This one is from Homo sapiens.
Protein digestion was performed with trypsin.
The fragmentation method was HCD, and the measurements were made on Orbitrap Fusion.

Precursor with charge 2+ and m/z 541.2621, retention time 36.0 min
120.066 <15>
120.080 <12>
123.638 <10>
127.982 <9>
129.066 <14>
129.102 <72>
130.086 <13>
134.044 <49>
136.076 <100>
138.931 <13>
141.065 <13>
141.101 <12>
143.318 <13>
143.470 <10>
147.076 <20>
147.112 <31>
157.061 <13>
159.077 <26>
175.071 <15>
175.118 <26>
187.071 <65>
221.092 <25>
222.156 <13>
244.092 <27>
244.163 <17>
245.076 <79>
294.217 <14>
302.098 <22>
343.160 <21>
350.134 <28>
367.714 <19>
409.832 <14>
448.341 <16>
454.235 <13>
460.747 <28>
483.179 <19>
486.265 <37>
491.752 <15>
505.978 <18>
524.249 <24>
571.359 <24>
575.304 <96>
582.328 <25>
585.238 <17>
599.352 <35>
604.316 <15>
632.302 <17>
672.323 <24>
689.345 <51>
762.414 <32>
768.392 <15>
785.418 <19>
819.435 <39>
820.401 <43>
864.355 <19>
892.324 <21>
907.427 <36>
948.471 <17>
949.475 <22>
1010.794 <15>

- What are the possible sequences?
  KKNDIYGED (99%)

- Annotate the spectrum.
  y1 = 134.044, imm Y = 136.076, y2-H2O = 245.076, y3-H2O = 302.098, int. NDI = 343.160, int. YGE = 350.134, y4 = 483.179, b4 = 486.265, a5 = 571.359, b5-NH3 = 582.328, b5 = 599.352, b6 = 762.414, b7 = 819.435, b8 = 948.471

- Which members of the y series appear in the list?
  y1 and y4.

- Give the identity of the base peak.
  The peak at m/z 136.076 is the ion imm Y, which here means the immonium ion of tyrosine.

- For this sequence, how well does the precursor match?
  We calculate m/z 541.2617, so the error is +0.8 ppm.

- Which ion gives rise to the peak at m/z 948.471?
  mz=948.471; ion=b8; description=the first 8 residues (KKNDIYGE), charge 1+